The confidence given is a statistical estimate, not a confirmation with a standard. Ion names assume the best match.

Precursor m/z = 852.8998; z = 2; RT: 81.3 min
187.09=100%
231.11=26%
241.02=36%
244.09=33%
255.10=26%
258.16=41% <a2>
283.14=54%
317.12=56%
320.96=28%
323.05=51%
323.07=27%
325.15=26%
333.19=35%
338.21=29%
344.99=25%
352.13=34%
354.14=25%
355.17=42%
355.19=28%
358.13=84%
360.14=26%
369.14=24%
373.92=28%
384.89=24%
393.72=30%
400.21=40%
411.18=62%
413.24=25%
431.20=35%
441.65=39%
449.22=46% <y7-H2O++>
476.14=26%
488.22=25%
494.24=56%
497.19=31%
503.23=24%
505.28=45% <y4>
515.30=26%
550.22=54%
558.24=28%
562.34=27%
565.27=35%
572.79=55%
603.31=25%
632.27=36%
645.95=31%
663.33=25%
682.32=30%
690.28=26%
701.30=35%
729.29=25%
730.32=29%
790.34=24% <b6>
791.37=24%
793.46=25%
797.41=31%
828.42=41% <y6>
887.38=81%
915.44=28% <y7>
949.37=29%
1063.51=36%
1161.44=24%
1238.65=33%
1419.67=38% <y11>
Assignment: VWPMEFSHWMNIK
Certainty: unlikely, 35%
Observed mass: 1703.785 Da

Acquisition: Taxon: Rattus norvegicus. Experimental condition: strain: Sprague-Dawley; material: liver tissue. Proteolytic enzyme: trypsin. What were the spectra measured on? impact II.